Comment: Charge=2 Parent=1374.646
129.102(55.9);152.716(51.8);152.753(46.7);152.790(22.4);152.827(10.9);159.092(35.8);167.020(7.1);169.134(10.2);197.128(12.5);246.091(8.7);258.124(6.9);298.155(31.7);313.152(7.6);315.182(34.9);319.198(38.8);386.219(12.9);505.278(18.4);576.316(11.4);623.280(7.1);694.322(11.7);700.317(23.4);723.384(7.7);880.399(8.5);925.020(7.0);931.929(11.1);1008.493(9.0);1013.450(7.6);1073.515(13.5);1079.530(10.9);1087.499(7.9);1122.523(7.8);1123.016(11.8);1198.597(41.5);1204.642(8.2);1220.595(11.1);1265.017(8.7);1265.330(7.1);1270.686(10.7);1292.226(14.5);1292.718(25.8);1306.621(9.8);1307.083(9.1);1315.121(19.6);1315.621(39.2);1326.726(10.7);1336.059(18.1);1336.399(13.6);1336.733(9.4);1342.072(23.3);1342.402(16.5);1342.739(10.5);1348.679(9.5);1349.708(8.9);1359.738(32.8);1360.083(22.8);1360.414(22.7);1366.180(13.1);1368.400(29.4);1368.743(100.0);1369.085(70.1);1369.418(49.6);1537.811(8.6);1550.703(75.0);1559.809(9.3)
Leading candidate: GWNEGRPYLFQSDPSGAYFAWKAT (good)
Modifications: none
Elemental formula: C129H174N32O36
Monoisotopic mass: 2747.2769 Da
Share of listed intensity explained: 30%
Bonds covered: 10 of 23
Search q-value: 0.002
Protein match: Proteasome subunit alpha type-2 (PSMA2, P25787)
Residues: 138-161
Organism: Homo sapiens
Precursor neutral mass: 2747.277 Da
Ion assignments: 159.092 imm. W, 313.152 internal-PSGA, 319.198 y3, 386.219 internal-AWK, 505.278 y4, 576.316 y5, 623.280 internal-PSGAYF, 700.317 b6, 723.384 y6, 931.929 b17^2, 1013.450 b18^2, 1073.515 b9, 1122.523 b20^2, 1123.016 b20^2 isotope, 1198.597 y11, 1220.595 b10, 1315.121 b23^2, 1315.621 b23^2 isotope, 1550.703 b13

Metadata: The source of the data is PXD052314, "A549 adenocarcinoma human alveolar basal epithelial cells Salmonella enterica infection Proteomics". Species listed for the study: Escherichia coli and Homo sapiens. Conditions of this sample: strain: A549; material: cells. Which protease was used? None; the peptides were measured undigested. Instrument used: Orbitrap Exploris 480. Fragmentation used: HCD.